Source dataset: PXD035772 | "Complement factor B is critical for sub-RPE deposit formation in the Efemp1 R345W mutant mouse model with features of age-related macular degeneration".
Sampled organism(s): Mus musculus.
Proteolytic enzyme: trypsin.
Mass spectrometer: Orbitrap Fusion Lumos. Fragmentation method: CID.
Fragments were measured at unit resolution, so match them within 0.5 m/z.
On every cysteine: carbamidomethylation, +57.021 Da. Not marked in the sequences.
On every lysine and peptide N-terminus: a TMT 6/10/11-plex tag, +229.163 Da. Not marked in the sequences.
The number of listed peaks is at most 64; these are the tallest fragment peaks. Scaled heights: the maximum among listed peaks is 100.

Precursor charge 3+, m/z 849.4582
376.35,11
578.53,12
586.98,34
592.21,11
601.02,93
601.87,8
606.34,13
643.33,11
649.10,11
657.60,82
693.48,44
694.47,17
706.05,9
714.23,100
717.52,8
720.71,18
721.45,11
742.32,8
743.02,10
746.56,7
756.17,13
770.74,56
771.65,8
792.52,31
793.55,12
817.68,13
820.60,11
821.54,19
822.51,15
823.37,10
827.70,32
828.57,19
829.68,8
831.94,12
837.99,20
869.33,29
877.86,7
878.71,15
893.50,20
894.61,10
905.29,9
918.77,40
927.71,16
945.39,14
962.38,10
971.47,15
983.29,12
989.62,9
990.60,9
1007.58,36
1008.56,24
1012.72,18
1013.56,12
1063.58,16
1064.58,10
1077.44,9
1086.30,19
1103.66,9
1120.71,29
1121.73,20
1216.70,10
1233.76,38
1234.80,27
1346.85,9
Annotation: 376.35 y1+, 606.34 y3+, 693.48 y4+, 792.52 y5+, 893.50 y6+, 1007.58 y7+, 1120.71 y8+, 1233.76 y9+, 1346.85 y10+, 821.54 b6+, 1063.58 b8+, 601.02 b9++, 657.60 b10++, 714.23 b11++, 770.74 b12++, 827.70 b13++, 877.86 b14++, 927.71 b15++, 1086.30 b18++, 989.62 y7-H2O+, 990.60 y7-NH3+, 1103.66 y8-NH3+, 918.77 b15-H2O++, 1012.72 b17-H2O++, 694.47 y4+ isotope, 793.55 y5+ isotope, 894.61 y6+ isotope, 1008.56 y7+ isotope, 1064.58 b8+ isotope, 1121.73 y8+ isotope, 1234.80 y9+ isotope
Matches:
1. GGAQYDQNHIILNTVSTEK - 0.99
Molecular formula: C105[13C]8H182N28[15N]2O36; Theoretical neutral mass: 2545.3542 Da; Precursor error: -0.6 ppm; Matched intensity: 68%; Backbone bonds with an ion: 11 of 18